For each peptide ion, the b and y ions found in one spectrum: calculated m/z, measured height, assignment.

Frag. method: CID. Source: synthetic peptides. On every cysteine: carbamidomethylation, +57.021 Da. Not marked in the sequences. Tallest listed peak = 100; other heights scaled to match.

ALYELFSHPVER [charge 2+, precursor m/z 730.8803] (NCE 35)
<peaks>
304.162|4 "y2"
348.192|7 "b3"
362.690|1 "y6^2"
403.230|2 "y3"
436.225|3 "y7^2"
477.234|16 "b4"
481.243|1 "b8^2"
492.767|13 "y8^2"
500.283|100 "y4"
557.288|9 "y9^2"
579.303|4 "b10^2"
590.318|11 "b5"
637.342|57 "y5"
638.820|53 "y10^2"
695.362|9 "y11^2"
724.374|57 "y6"
737.387|4 "b6"
824.419|7 "b7"
871.442|100 "y7"
961.478|26 "b8"
984.526|37 "y8"
1058.531|1 "b9"
1113.569|15 "y9"
1157.599|3 "b10"
1276.632|6 "y10"
1286.642|8 "b11"
1389.716|1 "y11"
</peaks>

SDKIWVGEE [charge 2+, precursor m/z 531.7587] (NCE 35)
<peaks>
203.066|6 "b2"
277.103|8 "y2"
331.161|9 "b3"
334.124|32 "y3"
365.200|6 "b6^2"
433.193|64 "y4"
444.245|37 "b4"
458.232|24 "b8^2"
488.243|13 "y8^2"
619.272|33 "y5"
630.325|62 "b5"
729.393|100 "b6"
732.356|18 "y6"
786.414|16 "b7"
860.451|19 "y7"
915.457|40 "b8"
975.478|1 "y8"
</peaks>

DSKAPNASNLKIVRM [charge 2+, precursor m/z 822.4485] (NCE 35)
<peaks>
306.159|4 "y2"
331.161|3 "b3"
386.185|1 "b8^2"
402.198|21 "b4"
405.228|6 "y3"
437.271|1 "y7^2"
443.207|1 "b9^2"
499.251|1 "b5"
516.305|1 "y9^2"
518.312|12 "y4"
613.294|4 "b6"
620.338|1 "b12^2"
621.853|17 "y11^2"
646.407|9 "y5"
657.372|40 "y12^2"
669.872|1 "b13^2"
684.331|1 "b7"
721.419|16 "y13^2"
747.923|16 "b14^2"
759.491|5 "y6"
764.935|51 "y14^2"
771.363|1 "b8"
873.534|5 "y7"
885.406|1 "b9"
960.566|14 "y8"
998.490|2 "b10"
1031.603|8 "y9"
1126.585|5 "b11"
1145.646|4 "y10"
1239.669|3 "b12"
1242.699|100 "y11"
1313.736|14 "y12"
1338.738|4 "b13"
1441.831|1 "y13"
1528.863|1 "y14"
</peaks>